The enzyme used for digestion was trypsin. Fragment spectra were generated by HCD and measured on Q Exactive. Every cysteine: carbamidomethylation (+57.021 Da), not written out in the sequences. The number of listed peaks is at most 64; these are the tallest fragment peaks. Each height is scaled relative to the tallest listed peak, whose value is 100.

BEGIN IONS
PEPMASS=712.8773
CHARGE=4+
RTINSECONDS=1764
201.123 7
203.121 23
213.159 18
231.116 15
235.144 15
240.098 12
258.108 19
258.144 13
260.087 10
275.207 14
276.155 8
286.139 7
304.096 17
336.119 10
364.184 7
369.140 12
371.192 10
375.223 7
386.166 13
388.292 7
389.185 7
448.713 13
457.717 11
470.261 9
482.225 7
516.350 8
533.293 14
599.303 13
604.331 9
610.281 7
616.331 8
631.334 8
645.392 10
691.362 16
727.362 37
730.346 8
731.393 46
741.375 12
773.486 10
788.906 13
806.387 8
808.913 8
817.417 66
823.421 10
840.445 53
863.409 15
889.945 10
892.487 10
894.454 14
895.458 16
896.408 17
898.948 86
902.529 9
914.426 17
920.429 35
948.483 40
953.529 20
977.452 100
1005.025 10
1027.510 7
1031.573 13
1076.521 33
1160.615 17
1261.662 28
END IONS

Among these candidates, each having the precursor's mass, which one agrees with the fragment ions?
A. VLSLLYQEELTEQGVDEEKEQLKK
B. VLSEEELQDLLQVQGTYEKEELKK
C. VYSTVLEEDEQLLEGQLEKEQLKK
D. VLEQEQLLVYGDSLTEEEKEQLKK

Which one? D, VLEQEQLLVYGDSLTEEEKEQLKK.

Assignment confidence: 99%
Labelled peaks: 275.207 y2+; 388.292 y3+; 516.350 y4+; 645.392 y5+; 773.486 y6+; 902.529 y7+; 1031.573 y8+; 1160.615 y9+; 1261.662 y10+; 631.334 y10++; 731.393 y12++; 788.906 y13++; 817.417 y14++; 898.948 y15++; 948.483 y16++; 1005.025 y17++; 213.159 b2+; 470.261 b4+; 599.303 b5+; 727.362 b6+; 840.445 b7+; 953.529 b8+; 889.945 y15-H2O++; 823.421 b7-NH3+; 201.123 int(SL); 240.098 int(EQ-H2O); 258.108 int(EQ); 258.144 int(EK); 260.087 int(GDS); 336.119 int(YGD); 371.192 int(LEQ); 386.166 int(QEQ)